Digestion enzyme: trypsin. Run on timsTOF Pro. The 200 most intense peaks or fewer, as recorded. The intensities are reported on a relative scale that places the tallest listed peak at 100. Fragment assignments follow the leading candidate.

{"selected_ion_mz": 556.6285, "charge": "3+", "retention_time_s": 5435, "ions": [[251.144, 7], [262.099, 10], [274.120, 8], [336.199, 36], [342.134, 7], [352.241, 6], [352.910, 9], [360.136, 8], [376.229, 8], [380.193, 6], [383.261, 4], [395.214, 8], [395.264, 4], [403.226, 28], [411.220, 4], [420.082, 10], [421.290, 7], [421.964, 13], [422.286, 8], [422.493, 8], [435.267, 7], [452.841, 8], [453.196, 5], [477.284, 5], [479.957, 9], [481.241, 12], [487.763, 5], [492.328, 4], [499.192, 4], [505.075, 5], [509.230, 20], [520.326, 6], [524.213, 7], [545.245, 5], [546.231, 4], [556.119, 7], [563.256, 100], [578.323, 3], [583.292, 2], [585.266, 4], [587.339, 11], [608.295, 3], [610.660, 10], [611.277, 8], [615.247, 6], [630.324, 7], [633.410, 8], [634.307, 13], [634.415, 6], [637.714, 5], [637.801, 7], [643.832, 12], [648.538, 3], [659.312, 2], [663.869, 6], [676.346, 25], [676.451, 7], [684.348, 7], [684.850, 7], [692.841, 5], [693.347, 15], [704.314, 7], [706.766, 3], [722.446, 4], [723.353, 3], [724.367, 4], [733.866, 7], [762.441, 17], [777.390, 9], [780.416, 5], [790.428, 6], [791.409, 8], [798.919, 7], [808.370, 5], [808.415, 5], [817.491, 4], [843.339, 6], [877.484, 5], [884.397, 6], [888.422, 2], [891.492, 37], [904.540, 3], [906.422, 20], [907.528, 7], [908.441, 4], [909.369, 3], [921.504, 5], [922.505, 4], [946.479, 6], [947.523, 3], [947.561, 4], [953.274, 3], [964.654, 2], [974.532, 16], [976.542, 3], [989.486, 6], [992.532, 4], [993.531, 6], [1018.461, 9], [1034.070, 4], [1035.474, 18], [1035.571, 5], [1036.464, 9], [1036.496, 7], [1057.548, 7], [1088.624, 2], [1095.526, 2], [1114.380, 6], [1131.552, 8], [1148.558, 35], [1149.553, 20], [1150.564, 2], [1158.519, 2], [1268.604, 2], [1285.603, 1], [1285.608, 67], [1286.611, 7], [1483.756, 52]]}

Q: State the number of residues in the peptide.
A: Residue count: 14.

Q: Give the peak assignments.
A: [(403.23, "y3 +VER"), (563.26, "y4 +C(+57.02)"), (676.35, "y5 +I"), (777.39, "y6 +T"), (906.42, "y7 +E"), (1035.47, "y8 +E"), (1148.56, "y9 +L"), (1285.61, "y10 +H"), (692.84, "y11^2 +V"), (1483.76, "y12 +V"), (798.92, "y13^2 +I"), (383.26, "b4"), (520.33, "b5 +H"), (633.41, "b6 +L"), (762.44, "b7 +E"), (891.49, "b8 +E"), (992.53, "b9 +T"), (545.25, "y4-H2O"), (546.23, "y4-NH3"), (659.31, "y5-NH3"), (380.19, "y6-H2O^2"), (888.42, "y7-H2O"), (1018.46, "y8-NH3"), (509.23, "y8-H2O^2"), (1131.55, "y9-NH3"), (1268.60, "y10-NH3"), (634.31, "y10-H2O^2"), (733.87, "y12-NH3^2"), (974.53, "b9-H2O"), (487.76, "b9-H2O^2"), (492.33, "a5"), (274.12, "internal IC(+57.02)"), (336.20, "internal VVH"), (360.14, "internal EET"), (634.42, "b6 13C"), (1149.55, "y9 13C"), (1150.56, "y9 13C2"), (1286.61, "y10 13C")]

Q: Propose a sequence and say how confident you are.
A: AIVVHLEETIC(+57.02)VER
P(correct): 0.99